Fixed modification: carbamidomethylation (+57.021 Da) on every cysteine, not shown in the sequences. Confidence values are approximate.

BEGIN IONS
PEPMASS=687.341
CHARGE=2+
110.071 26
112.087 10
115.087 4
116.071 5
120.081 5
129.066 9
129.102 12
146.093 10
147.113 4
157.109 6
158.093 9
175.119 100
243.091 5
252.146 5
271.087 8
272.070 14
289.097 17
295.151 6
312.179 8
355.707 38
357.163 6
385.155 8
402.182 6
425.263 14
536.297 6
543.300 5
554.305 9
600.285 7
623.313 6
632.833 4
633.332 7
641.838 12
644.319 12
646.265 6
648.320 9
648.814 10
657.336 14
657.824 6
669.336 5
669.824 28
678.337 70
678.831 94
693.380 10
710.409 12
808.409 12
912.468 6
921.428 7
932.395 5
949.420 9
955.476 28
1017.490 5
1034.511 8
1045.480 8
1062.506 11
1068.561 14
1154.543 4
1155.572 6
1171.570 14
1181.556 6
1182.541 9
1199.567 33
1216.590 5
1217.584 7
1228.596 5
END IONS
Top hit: QCIFDRELHR
Assignment confidence: 99%
Modified residues: only the fixed ones
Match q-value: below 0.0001
Protein match: Laminin subunit gamma-2 (LAMC2, Q13753)
Protein's organism: Homo sapiens
Neutral mass: 1372.667 Da
Assignments: 110.071 [imm(H)] | 112.087 [imm(R-NH3)] | 120.081 [imm(F)] | 157.109 [y1-H2O] | 158.093 [y1-NH3] | 175.119 [y1] | 271.087 [b2-H2O] | 272.070 [b2-NH3] | 289.097 [b2] | 295.151 [y2-NH3] | 312.179 [y2] | 355.707 [y5++] | 385.155 [b3-NH3] | 402.182 [b3] | 425.263 [y3] | 536.297 [y4-H2O] | 543.300 [y8++] | 554.305 [y4] | 600.285 [b9++] | 623.313 [y9++] | 646.265 [b5-H2O] | 678.337 [precursor-H2O++] | 678.831 [precursor-NH3++] | 693.380 [y5-NH3] | 710.409 [y5] | 808.409 [y6-NH3] | 921.428 [a7] | 932.395 [b7-NH3] | 949.420 [b7] | 955.476 [y7-NH3] | 1034.511 [a8] | 1045.480 [b8-NH3] | 1062.506 [b8] | 1068.561 [y8-NH3] | 1171.570 [a9] | 1181.556 [b9-H2O] | 1182.541 [b9-NH3] | 1199.567 [b9] | 1228.596 [y9-NH3]

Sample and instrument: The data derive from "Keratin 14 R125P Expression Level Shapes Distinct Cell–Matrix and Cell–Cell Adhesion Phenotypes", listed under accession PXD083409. The specimen is from Homo sapiens. Experimental condition: material: integrin adhesion complexes from keratinocytes; time: 72 h culture; extract: DTBP-crosslinked integrin adhesion complex isolation, in-gel trypsin digestion. Proteolysis: trypsin. Note that the instrument was Q Exactive HF.